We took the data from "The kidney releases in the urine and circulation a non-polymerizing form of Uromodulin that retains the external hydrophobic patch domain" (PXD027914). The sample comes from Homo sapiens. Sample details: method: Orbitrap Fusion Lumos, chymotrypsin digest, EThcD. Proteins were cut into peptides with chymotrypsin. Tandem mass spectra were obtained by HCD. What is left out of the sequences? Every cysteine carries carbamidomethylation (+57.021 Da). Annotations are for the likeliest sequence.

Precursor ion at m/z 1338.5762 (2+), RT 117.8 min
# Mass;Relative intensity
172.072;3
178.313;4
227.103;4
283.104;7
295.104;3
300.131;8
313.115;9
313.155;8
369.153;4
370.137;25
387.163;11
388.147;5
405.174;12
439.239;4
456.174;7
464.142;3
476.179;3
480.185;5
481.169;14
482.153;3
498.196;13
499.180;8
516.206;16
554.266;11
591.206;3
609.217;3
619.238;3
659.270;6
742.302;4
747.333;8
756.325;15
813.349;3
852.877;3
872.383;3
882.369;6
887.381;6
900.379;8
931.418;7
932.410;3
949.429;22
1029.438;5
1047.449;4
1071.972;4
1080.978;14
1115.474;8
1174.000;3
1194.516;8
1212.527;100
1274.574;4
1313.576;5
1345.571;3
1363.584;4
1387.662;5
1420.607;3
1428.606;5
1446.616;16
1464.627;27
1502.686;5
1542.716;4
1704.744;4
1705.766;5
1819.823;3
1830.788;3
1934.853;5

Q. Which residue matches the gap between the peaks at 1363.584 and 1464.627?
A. The gap amounts to 101.043; the matching residue is threonine (T) at residue mass 101.048.

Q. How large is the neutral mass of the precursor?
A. Using (m/z − 1.00728) × 2, the mass is 2675.138 Da.

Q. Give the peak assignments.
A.
y2: 313.155
y6: 659.270
y8: 887.381
y10: 1115.474
y11: 1212.527
y12: 1313.576
y14: 1542.716
y16: 1819.823
y17: 1934.853
y19 2+: 1080.978
b4: 388.147
b5: 516.206
b7: 742.302
b12: 1363.584
b13: 1464.627
y11-H2O: 1194.516
y19-H2O 2+: 1071.972
b3-H2O: 313.115
b4-H2O: 370.137
b5-H2O: 498.196
b5-NH3: 499.180
b12-H2O: 1345.571
b13-H2O: 1446.616
b22-NH3 2+: 1174.000
internal NG: 172.072
internal PE: 227.103
internal NGQ: 300.131
internal SNGQ: 387.163
internal PPML: 439.239
internal PEN[Deamidated]N: 456.174
internal PPMLD: 554.266
internal PEN[Deamidated]NY: 619.238
internal PEN[Deamidated]NYK: 747.333

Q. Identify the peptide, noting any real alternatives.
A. ESNGQPEN[Deamidated]NYKTTPPMLDSDGSFF (confidence 85%) / ESNGQPENN[Deamidated]YKTTPPMLDSDGSFF (confidence 15%)

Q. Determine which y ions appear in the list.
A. y2, y6, y8, y10, y11, y12, y14, y16, y17 and y19.

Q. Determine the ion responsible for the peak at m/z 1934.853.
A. m/z: 1934.853 | Ion: y17 | Description: the last 17 residues (NNYKTTPPMLDSDGSFF), charge 1+